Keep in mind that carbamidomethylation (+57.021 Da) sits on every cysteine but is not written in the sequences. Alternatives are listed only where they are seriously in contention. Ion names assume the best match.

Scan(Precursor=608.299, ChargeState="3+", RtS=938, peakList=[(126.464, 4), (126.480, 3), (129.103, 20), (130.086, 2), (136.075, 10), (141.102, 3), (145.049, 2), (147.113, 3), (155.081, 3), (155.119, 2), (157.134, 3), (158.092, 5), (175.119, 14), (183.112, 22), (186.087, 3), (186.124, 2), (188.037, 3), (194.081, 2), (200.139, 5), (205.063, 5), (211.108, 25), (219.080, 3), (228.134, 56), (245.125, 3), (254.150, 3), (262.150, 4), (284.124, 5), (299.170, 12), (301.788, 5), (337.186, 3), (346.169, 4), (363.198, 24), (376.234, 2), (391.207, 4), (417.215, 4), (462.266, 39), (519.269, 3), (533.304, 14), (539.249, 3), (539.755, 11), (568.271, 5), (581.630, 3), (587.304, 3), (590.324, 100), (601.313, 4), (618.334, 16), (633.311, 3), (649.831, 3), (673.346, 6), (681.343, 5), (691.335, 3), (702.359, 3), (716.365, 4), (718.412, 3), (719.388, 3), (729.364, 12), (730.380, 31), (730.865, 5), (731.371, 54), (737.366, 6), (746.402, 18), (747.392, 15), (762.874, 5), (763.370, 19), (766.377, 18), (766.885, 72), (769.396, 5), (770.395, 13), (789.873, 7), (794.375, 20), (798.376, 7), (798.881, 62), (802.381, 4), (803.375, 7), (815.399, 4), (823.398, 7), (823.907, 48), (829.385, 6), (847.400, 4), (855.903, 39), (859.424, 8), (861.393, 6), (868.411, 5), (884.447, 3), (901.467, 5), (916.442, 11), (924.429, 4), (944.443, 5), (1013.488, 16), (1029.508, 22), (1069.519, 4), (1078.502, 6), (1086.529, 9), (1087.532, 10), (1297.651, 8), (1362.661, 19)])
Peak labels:
175.119 → y(1)
262.150 → y(2)
363.198 → y(3)
462.266 → y(4)
533.304 → y(5)
590.324 → y(6)
737.366 → y(7)
794.375 → y(8)
539.249 → y(11)++
798.376 → y(15)++
228.134 → b(2)
299.170 → b(3)
618.334 → b(5)
1029.508 → b(9)
1086.529 → b(10)
158.092 → y(1)-NH3
245.125 → y(2)-NH3
346.169 → y(3)-NH3
730.380 → y(8)-CH4SO
859.424 → y(9)-CH4SO
916.442 → y(10)-CH4SO
1297.651 → y(13)-CH4SO
766.377 → y(15)-CH4SO++
789.873 → y(15)-NH3++
211.108 → b(2)-NH3
601.313 → b(5)-NH3
729.364 → b(6)-NH3
200.139 → a(2)
155.081 → internal PG
186.087 → internal NA
205.063 → internal GM[Oxidation]
284.124 → internal PGE
391.207 → internal AYR
519.269 → internal AYRQ
136.075 → immonium Y
1087.532 → b(10) isotope
Ranked matches:
  LNAYRQPGEGM[Oxidation]GAVTSR 0.99
PTMs: oxidation on M11
Backbone bonds with an ion: 12 of 16
Precursor neutral mass: 1821.875 Da
Order not shown by the fragments: L1-N2, Y4-R5, P7-E9

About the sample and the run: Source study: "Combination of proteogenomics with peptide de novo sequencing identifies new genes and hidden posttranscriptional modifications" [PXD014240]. Organism: Sordaria macrospora. Recorded for this sample: strain: R19027 (wild type); genotype: wild type; genome: PRJNA391581; material: mycelium; time: 7 days; medium: BMM liquid medium; method: trypsin digestion, pH 8. Cleaved with trypsin.